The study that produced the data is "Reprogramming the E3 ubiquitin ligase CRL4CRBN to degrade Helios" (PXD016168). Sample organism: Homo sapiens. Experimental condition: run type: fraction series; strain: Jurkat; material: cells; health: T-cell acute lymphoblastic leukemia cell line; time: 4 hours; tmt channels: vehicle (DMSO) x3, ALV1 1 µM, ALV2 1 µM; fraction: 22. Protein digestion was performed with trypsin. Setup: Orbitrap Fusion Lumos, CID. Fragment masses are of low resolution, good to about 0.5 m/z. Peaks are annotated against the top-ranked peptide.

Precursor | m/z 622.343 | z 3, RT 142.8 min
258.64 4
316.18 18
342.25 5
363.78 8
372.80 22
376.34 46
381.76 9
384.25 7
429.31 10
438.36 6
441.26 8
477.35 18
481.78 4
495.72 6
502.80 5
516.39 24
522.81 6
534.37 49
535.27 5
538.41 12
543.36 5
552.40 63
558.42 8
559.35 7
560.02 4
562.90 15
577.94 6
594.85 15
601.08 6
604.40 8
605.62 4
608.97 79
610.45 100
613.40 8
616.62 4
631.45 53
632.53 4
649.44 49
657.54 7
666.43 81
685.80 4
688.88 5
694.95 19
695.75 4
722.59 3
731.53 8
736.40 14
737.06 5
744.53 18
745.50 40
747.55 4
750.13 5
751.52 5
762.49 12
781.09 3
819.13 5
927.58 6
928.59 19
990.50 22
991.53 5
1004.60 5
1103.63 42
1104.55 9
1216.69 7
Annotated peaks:
- 610.45: y9++
- 666.43: b11++
- 608.97: b10++
- 552.40: b9++
- 534.37: y3+
- 649.44: y4+
- 376.34: y1+
- 1103.63: b9+
- 745.50: b13++
- 516.39: y3-H2O+
- 990.50: b8+
- 694.95: b12++
- 477.35: y2+
- 744.53: y5-H2O+
- 736.40: b13-H2O++
- 762.49: y5+
- 1104.55: b9+ 13C
- 381.76: y5++
- 1216.69: b10+
- 495.72: b8++
- 438.36: y6++
- 535.27: y3+ 13C
- 543.36: b9-H2O++
- 991.53: b8+ 13C
- 560.02: y8++
- 747.55: b6+
Call: VFVHYTGWLLDGTK(tmt) [near certain]
Modifications: a TMT 6/10/11-plex tag on K14
Molecular formula: C87[13C]4H134N19[15N]O22
Calculated monoisotopic mass: 1864.0086 Da
Bond coverage: 8 of 13
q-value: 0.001
Organism: Homo sapiens
Residues whose order the peaks leave open: V1-Y5, G7-W8